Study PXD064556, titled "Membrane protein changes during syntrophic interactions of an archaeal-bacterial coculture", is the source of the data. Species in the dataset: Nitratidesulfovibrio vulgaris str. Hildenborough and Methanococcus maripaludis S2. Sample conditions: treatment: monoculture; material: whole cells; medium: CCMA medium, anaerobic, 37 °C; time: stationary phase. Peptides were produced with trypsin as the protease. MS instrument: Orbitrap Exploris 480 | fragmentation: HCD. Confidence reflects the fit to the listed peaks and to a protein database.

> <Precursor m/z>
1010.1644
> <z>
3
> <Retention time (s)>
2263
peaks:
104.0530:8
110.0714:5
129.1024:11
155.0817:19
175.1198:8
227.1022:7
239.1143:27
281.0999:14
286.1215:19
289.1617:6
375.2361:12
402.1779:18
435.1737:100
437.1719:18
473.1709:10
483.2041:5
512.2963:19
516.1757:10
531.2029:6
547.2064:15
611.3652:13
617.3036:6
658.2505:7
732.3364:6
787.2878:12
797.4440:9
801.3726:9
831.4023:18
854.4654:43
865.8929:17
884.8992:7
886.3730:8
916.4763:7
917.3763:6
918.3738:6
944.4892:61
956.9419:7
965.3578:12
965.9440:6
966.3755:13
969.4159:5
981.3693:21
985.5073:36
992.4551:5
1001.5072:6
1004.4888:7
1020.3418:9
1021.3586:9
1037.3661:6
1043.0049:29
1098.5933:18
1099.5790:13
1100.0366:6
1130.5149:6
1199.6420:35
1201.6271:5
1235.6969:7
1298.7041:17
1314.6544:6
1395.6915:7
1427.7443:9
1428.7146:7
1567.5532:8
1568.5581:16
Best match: THYSKDVIPEMDGQEVTLMGWVHSIR (secure)
Elemental formula: C133H206N36O41S2 | Monoisotopic mass: 3027.4583 Da | Error: +4.3 ppm | Matched intensity: 52% | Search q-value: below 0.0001 | Protein match: Aspartate--tRNA(Asp/Asn) ligase (aspS, Q6LWU0) | Organism: Methanococcus maripaludis | Precursor neutral mass: 3027.471 Da
Ions assigned:
104.0530: immonium M
110.0714: immonium H
175.1198: y1
227.1022: int(PE)
239.1143: b2
375.2361: y3
402.1779: b3
473.1709: int(PEMD)
512.2963: y4
611.3652: y5
617.3036: b5
658.2505: int(PEMDGQ)
732.3364: b6
797.4440: y6
801.3726: b14^2+
831.4023: b7
854.4654: y7
865.8929: b15^2+
944.4892: b8
956.9419: b17-18^2+
965.9440: b17^2+
985.5073: y8
1004.4888: parent-17^3+
1043.0049: y18^2+
1098.5933: y9
1199.6420: y10
1298.7041: y11
1395.6915: y24^2+
1427.7443: y12